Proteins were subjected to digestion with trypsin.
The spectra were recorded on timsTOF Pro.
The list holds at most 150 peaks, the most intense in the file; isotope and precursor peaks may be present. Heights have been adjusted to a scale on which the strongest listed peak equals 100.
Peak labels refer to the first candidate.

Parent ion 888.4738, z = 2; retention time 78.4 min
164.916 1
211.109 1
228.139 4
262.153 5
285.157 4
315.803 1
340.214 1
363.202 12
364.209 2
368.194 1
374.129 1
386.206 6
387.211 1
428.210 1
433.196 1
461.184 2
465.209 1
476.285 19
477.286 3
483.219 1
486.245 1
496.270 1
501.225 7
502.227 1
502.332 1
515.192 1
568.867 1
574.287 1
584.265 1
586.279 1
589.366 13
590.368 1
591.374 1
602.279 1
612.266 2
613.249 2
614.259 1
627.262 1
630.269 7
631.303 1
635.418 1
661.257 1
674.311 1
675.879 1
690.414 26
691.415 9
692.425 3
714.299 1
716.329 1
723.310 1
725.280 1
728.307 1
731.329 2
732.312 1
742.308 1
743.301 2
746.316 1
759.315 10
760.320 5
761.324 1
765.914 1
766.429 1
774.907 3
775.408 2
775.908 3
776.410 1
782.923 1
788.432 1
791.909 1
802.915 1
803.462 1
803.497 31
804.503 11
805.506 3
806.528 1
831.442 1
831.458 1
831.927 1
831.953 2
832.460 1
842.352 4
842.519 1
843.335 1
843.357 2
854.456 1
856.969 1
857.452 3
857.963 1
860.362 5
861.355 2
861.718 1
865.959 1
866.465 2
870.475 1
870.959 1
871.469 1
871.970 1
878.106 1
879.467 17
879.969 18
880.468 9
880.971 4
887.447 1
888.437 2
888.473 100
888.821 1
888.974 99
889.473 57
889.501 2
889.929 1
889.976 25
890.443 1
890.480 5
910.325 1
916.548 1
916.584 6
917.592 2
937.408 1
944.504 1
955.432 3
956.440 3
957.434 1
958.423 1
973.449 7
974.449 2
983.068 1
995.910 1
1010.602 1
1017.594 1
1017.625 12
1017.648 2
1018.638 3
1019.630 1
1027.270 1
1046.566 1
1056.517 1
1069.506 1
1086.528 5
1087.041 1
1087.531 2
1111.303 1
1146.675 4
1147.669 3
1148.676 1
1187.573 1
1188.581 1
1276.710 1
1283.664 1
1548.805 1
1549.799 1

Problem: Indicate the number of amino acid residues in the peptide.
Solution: Peptide length = 16 residues.

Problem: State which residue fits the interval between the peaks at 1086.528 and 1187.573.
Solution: Gap: 101.045 | Match: threonine (T) | Residue mass: 101.048

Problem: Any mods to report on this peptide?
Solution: Yes, record carbamidomethylation on the N-terminus.

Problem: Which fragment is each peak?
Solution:
b(2): 228.139
y(2): 262.153
b(3): 285.157
y(3): 363.202
b(4)-H2O: 368.194
b(4): 386.206
b(4) 13C: 387.211
y(4): 476.285
y(4) 13C: 477.286
b(5)-H2O: 483.219
b(5): 501.225
b(5) 13C: 502.227
y(5): 589.366
y(5) 13C: 590.368
y(5) 13C2: 591.374
a(6): 602.279
b(6)-H2O: 612.266
b(6): 630.269
y(6): 690.414
y(6) 13C: 691.415
b(7): 759.315
b(7) 13C: 760.320
b(7) 13C2: 761.324
y(14)-H2O^2+: 765.914
y(14)^2+: 774.907
y(14)^2+ 13C: 775.408
y(14)^2+ 13C2: 775.908
y(14)^2+ 13C3: 776.410
y(7): 803.497
y(7) 13C: 804.503
y(7) 13C2: 805.506
y(15)^2+: 831.458
b(8)-H2O: 842.352
b(8)-H2O 13C: 843.357
b(8): 860.362
p-H2O^2+: 879.467
p-H2O^2+ 13C: 879.969
p-H2O^2+ 13C2: 880.468
p-H2O^2+ 13C3: 880.971
p^2+: 888.473
p^2+ 13C: 888.974
p^2+ 13C2: 889.473
p^2+ 13C3: 889.976
y(8): 916.584
y(8) 13C: 917.592
b(9)-H2O: 955.432
b(9)-H2O 13C: 956.440
b(9): 973.449
b(9) 13C: 974.449
y(9): 1017.625
b(10): 1086.528
b(10) 13C: 1087.531
y(10): 1146.675
y(10) 13C: 1147.669
y(10) 13C2: 1148.676
b(11): 1187.573
y(14): 1548.805
y(14) 13C: 1549.799

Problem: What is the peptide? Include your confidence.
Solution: [Carbamidomethyl]-GLGTDEETILTLLTSR
Posterior probability: 90%

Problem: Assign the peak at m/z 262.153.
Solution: mz=262.153; ion=y(2); description=the last 2 residues (SR), charge 1+

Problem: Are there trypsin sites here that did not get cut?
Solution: No, none.